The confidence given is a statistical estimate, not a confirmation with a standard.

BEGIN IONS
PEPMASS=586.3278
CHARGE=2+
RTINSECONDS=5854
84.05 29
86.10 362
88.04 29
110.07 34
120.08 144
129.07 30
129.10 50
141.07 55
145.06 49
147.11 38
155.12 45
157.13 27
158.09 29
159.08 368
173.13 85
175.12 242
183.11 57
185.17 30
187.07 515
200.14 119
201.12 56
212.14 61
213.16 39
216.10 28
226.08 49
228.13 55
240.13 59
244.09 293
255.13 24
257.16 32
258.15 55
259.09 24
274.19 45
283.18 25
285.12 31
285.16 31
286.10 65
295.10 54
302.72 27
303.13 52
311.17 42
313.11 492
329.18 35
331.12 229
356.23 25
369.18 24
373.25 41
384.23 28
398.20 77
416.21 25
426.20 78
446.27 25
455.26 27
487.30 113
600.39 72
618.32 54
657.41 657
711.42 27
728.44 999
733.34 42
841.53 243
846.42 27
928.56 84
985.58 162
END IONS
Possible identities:
#1 DAGSIAGLNVVR [0.99]
Modifications: none
Elemental formula: C49H86N16O17
Theoretical neutral mass: 1170.6357 Da
Explained intensity: 84%
From protein: Endoplasmic reticulum chaperone BiP homolog (hsp-4, P20163)
Protein positions: 188-199
Organism: Caenorhabditis elegans
Measured neutral mass: 1170.641 Da
Order not shown by the fragments: D1-A2
Assigned peaks: immonium L/I 86.10; a1 88.04; AG internal 129.07; GS internal 145.06; y1-NH3 158.09; a2 159.08; SI-CO internal 173.13; y1 175.12; SI-H2O internal 183.11; b2 187.07; LN-CO internal 200.14; SI internal 201.12; a3 216.10; b3-H2O 226.08; LN internal 228.13; GSI-H2O internal 240.13; b3 244.09; y2-NH3 257.16; GSI internal 258.15; y2 274.19; GLN internal 285.16; a4 303.13; b4-H2O 313.11; AGSI internal 329.18; b4 331.12; y3-NH3 356.23; y3 373.25; GLNV internal 384.23; b5-H2O 426.20; y4 487.30; y5 600.39; y6 657.41; y7-NH3 711.42; y7 728.44; y8 841.53; y9 928.56; y10 985.58

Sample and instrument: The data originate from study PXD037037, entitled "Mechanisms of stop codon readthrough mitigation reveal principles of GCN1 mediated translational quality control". The study covers Caenorhabditis elegans and Homo sapiens. Enzyme used for proteolysis: trypsin. Instrument: Q Exactive HF; fragmentation: HCD.